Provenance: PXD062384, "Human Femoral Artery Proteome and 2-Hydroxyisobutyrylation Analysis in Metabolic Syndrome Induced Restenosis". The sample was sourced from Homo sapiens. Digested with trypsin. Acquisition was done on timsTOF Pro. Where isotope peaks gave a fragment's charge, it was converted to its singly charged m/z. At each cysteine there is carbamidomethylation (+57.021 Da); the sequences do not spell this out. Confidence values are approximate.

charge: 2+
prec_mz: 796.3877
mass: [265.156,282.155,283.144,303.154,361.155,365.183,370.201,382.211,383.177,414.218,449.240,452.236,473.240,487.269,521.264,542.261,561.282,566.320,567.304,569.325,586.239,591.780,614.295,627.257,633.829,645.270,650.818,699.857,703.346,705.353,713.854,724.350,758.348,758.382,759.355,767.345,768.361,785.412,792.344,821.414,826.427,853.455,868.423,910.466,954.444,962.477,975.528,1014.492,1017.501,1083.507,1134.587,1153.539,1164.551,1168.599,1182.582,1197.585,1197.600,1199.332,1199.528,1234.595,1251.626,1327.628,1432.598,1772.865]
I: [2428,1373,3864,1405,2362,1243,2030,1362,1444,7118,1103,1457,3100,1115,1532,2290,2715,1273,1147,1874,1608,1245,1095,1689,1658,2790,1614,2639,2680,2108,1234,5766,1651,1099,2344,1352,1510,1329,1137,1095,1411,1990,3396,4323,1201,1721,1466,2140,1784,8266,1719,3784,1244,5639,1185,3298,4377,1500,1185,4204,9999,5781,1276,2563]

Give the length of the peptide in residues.
Number of residues: 13.

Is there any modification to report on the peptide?
No, none to report.

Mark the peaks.
265.156: y2
283.144: a2
383.177: internal PGMP
414.218: internal KPGM
473.240: internal PFDL
542.261: b9^2
645.270: internal PGMPFD
713.854: b12^2
724.350: b6
821.414: b7
868.423: y7
1083.507: b9
1153.539: y10
1327.628: b11

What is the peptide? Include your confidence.
YFKPGMPFDLMVF (confidence 99%)

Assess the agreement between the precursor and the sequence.
Computed m/z 796.3880, giving -0.4 ppm error.